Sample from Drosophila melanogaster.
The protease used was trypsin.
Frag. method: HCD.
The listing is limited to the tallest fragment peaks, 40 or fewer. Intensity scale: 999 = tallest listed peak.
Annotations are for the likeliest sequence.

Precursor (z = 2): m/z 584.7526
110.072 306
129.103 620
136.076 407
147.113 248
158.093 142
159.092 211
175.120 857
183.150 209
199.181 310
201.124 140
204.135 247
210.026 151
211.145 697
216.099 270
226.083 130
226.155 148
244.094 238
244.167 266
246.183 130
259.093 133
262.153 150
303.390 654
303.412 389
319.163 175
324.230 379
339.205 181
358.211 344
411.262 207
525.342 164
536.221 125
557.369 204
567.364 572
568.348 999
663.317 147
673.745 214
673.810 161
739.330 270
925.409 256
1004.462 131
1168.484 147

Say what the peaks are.
147.113 y1 +K; 204.135 y2 +G; 319.163 y3 +D; 739.330 y6 +EQY; 925.409 y7 +W; 244.094 b2 +NE; 129.103 y1-H2O; 226.083 b2-H2O; 216.099 a2; 136.076 imm(Y); 159.092 imm(W)

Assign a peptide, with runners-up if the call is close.
NEWEQYDGK
Chance of being right: 99%
Could also be: none close

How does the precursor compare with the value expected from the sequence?
+6.3 ppm, based on a calculated m/z of 584.7489.

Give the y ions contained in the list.
y1, y2, y3, y6 and y7.

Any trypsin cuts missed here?
There are none.